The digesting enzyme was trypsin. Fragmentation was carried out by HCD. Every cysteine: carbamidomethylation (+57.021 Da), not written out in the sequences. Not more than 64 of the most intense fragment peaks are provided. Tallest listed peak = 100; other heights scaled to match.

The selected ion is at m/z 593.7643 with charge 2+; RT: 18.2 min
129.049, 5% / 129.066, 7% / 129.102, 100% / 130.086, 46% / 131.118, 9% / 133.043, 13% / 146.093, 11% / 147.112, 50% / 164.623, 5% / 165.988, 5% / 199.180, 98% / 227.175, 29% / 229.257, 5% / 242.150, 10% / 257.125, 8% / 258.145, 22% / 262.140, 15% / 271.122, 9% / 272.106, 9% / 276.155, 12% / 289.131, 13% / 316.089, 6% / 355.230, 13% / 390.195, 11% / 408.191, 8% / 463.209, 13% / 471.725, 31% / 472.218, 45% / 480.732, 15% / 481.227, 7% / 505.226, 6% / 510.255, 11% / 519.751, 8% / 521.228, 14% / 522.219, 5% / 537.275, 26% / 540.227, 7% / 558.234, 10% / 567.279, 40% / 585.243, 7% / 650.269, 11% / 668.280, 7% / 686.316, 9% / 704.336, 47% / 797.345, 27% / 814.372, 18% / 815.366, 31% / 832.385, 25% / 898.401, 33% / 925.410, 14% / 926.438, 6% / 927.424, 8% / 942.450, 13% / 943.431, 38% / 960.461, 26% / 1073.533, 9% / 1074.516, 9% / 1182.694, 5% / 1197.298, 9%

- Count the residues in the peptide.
  Residues: 10.

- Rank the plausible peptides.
  - CKTFEMGADK [99%]

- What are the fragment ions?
  129.10: y1-H2O
130.09: y1-NH3
133.04: a1
147.11: y1
262.14: y2
271.12: b2-H2O
272.11: b2-NH3
289.13: b2
390.20: y4
585.24: precursor-NH3++
650.27: y6
797.35: b6
898.40: y8
Likely co-fragmented peptide: LLQQHGSFEK, 2+, precursor 593.81. Ions: b2 227.18, y2 276.16, b3 355.23, y4 510.26, y5 567.28, y6 704.34, y9 1073.53